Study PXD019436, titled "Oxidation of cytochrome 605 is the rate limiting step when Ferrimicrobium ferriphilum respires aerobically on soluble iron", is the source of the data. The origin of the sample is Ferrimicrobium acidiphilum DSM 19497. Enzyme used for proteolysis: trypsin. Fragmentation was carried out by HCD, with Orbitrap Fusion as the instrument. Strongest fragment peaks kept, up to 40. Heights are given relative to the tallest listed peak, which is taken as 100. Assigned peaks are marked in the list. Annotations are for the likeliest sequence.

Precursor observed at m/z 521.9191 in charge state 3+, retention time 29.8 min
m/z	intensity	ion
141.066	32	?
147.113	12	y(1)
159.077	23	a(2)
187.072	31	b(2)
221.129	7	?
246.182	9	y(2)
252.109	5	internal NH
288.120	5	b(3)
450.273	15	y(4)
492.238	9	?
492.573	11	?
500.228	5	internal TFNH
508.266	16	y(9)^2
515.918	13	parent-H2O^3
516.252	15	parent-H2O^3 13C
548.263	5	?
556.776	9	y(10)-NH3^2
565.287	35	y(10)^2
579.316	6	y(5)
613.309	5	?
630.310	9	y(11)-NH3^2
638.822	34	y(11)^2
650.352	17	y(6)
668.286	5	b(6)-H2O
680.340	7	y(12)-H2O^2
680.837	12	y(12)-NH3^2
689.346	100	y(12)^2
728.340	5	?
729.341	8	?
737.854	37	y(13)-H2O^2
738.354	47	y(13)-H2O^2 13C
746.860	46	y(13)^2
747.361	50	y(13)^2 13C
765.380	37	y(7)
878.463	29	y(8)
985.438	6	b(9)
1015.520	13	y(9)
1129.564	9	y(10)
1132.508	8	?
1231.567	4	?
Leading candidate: ADTFNHLDAEGFVK 99%
Molecular formula: C70H102N18O23
Calculated mass: 1562.7365 Da
Explained intensity: 87%
Bonds covered: 12 of 13
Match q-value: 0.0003
Species: Ferrimicrobium acidiphilum